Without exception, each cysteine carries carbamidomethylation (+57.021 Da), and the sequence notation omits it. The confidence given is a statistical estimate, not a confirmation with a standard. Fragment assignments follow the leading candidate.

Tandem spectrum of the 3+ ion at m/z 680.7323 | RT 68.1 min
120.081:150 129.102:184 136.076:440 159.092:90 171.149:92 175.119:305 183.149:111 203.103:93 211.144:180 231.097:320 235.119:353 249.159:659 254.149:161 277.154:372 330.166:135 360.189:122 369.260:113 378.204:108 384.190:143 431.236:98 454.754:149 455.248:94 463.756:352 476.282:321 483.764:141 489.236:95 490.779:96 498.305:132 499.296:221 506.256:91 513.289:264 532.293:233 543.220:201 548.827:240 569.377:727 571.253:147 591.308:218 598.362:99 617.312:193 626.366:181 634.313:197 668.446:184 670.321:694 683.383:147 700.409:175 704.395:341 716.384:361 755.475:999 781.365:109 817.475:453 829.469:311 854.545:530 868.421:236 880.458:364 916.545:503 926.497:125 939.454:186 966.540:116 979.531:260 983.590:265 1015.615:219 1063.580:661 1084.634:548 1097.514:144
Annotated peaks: y1 +R at 175.12, y4 +SIT at 476.28, y5 +D at 591.31, y6 +L at 704.40, y7 +L at 817.48, y8 +V at 916.55, y9 +V at 1015.62, b3 +RLV at 369.26, b4 +E at 498.31, b5 +Q at 626.37, b6 +G at 683.38, b8 +KD at 926.50, b8++ at 463.76, b9++ +V at 513.29, b8-H2O++ at 454.75, b8-NH3++ at 455.25, a5 at 598.36
Leading candidate: RLVEQGKDVVVLLDSITR
How sure: almost certain, 99%
Competing matches: none found
PTMs: none
Calculated monoisotopic mass: 2039.1739 Da
Error: +0.6 ppm
Share of listed intensity explained: 24%
Backbone bonds with an ion: 12 of 17
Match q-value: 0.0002
Observed mass: 2039.175 Da
Residues whose order the peaks leave open: R1-V3, K7-D8, S15-T17
Likely interfering peptide: ASLATDSWLSAASFQETTR, charge 3, m/z 681.33; its peaks: y4 at 506.26, y5 at 634.31, y7 at 868.42, y8 at 939.45, y10 at 1097.51

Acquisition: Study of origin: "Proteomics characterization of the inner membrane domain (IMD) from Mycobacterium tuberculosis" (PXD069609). Sample origin: Mycobacterium tuberculosis TBR27. Conditions of this sample: material: inner membrane domain fraction; medium: Middlebrook 7H9 with OADC. Digestion was done with trypsin. Spectra were acquired on Q Exactive.